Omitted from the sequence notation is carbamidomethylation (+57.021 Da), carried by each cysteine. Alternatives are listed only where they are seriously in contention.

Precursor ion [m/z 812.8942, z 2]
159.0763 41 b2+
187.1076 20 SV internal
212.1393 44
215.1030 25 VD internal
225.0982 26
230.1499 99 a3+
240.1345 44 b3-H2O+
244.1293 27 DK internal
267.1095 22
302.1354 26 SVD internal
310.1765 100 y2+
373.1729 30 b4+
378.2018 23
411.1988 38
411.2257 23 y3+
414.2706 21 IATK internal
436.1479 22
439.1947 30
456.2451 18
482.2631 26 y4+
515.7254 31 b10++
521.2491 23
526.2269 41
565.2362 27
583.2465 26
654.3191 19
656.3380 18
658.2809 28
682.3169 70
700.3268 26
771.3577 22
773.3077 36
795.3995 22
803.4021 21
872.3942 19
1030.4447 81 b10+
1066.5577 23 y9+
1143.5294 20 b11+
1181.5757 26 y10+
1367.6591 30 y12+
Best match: ASVDADKNNDIATKY
Est. probability: 0.99
Chemical formula: C68H109N19O27; Theoretical neutral mass: 1623.7740 Da; Error: -0.1 ppm; Explained intensity: 53%; Bonds covered: 9 of 14; Protein's organism: Caenorhabditis elegans; Observed mass: 1623.774 Da; Residues whose order the peaks leave open: A1-S2, K7-D10, K14-Y15

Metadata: The sample was sourced from Caenorhabditis elegans. Sample details: strain: syp-4::ha(ie29); gfp::cosa-1(meIs8); genotype: HA-tagged SYP-4, GFP-tagged COSA-1; material: meiotic nuclei from germline; time: young adult (48 hours after L1); medium: peptone-enriched nematode growth medium with E. coli OP50; treatment: bait: anti-HA antibody (SYP-4::HA); extract: anti-HA immunoprecipitation, in-gel digestion. Cleaved with chymotrypsin.